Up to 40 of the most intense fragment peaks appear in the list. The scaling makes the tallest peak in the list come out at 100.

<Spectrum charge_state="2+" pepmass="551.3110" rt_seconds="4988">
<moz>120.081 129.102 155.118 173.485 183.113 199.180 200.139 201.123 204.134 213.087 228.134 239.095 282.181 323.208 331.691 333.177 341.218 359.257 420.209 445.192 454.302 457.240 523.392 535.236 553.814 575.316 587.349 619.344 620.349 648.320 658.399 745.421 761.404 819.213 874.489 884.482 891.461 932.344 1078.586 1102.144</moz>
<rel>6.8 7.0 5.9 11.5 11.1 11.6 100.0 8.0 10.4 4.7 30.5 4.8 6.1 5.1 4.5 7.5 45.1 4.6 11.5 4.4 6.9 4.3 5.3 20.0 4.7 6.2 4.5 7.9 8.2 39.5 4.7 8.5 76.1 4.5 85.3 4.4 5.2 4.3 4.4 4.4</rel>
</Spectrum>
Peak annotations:
y1-H2O 129.10
a2 200.14
y2 204.13
b2 228.13
b3-H2O 323.21
y3 333.18
b3 341.22
y4 420.21
internal-LDSE 445.19
b4 454.30
y5 535.24
y6 648.32
y7 761.40
y8 874.49
Candidate sequences:
#1 NLLLLDSEGK	0.99
Modified residues: none | Chemical formula: C48H84N12O17 | Precursor error: -0.3 ppm | Matched intensity: 74% | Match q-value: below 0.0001 | Taxon: Chlamydomonas reinhardtii | Measured neutral mass: 1100.607 Da

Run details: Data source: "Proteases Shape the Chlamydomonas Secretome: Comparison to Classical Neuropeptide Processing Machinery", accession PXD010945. The sample under study is from Chlamydomonas reinhardtii. Sample conditions: material: soluble secretome of mating gametes; extract: SDS-PAGE gel slice, tryptic digest. The sample was digested using trypsin. The data come from Orbitrap Fusion.